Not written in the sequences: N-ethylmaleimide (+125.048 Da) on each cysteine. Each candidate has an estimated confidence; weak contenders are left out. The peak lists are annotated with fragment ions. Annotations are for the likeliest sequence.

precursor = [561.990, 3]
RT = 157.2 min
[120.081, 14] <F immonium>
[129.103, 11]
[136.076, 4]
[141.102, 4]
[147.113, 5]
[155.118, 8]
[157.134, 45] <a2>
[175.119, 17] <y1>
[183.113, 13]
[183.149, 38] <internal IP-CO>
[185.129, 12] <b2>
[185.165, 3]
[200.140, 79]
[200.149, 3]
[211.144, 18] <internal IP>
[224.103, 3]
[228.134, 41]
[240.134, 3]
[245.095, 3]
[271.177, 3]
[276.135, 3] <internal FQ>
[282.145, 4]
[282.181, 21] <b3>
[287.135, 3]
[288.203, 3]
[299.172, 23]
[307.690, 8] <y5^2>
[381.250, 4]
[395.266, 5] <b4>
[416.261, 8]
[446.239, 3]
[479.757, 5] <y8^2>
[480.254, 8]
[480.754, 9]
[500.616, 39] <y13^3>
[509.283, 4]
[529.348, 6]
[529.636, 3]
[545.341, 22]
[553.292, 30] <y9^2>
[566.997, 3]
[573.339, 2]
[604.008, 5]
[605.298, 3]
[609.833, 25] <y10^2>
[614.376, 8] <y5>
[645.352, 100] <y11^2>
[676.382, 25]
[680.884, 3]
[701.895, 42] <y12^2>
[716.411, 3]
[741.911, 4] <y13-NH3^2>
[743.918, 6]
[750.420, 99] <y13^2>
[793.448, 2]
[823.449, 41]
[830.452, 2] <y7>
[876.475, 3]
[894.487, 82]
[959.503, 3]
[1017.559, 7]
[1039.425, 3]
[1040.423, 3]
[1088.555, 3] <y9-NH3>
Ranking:
#1 AIPLAIFQSEPSVRR, probability 99%
PTMs: none | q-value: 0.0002 | Observed mass: 1682.948 Da | Order taken from the database: A1-I2, S9-E10, P11-R14
Probably co-isolated: NIAFMGTLVR, charge 2, m/z 561.31; its peaks: b2 228.134, b3 299.172, b4 446.239, y5 545.341, y6 676.382, y7 823.449, y8 894.487

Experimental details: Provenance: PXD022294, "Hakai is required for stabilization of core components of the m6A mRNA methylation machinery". The sample analysed here came from Drosophila melanogaster. Recorded for this sample: strain: S2R+; material: cells; genotype: control knockdown (lacZ dsRNA). Proteins were cut into peptides with trypsin. Instrument: Q Exactive Plus (fragmentation by HCD).